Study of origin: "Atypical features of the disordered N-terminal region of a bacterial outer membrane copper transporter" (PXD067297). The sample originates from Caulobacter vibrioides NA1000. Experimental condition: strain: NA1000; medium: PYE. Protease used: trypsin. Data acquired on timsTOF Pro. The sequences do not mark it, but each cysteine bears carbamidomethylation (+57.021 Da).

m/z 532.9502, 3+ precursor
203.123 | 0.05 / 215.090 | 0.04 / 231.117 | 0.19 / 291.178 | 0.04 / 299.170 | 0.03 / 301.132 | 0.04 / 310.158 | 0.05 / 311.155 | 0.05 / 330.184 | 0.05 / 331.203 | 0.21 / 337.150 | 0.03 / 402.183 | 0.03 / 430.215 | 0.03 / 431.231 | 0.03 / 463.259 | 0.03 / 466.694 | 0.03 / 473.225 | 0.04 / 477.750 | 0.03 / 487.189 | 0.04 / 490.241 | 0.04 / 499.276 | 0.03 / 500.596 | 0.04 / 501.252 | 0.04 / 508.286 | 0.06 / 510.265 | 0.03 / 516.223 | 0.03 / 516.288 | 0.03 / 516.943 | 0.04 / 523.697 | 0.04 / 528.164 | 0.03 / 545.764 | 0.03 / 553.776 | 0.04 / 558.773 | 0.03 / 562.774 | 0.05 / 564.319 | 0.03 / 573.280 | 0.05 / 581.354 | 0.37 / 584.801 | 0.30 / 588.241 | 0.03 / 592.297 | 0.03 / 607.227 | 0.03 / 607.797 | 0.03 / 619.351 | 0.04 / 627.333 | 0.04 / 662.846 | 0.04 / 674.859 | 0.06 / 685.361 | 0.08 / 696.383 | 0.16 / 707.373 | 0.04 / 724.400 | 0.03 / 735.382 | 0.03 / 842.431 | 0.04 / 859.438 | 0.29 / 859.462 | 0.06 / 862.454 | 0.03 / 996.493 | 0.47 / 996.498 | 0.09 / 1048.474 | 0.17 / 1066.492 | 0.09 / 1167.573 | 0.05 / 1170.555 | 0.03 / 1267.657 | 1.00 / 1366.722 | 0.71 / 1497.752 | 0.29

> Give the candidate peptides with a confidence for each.
VMVVTAHYDHLGVR - very strong, 99%

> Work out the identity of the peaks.
ion	m/z
a2	203.12
b2	231.12
y5++	291.18
internal HY	301.13
b3	330.18
y3	331.20
internal MVVT	431.23
y8-NH3++	490.24
y5-NH3	564.32
y5	581.35
y10++	584.80
y12-H2O++	674.86
y6	696.38
y7-NH3	842.43
y7	859.44
y8	996.50
y11	1267.66
y12	1366.72
y13	1497.75

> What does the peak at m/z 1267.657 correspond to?
m/z 1267.657 is labelled y11, which refers to the last 11 residues (VTAHYDHLGVR), charge 1+.

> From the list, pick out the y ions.
y3, y5, y6, y7, y8, y10, y11, y12 and y13.

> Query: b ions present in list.
b2 and b3.

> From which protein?
Aminopeptidase (CCNA_02588, A0A0H3CB14), residues 106 to 119.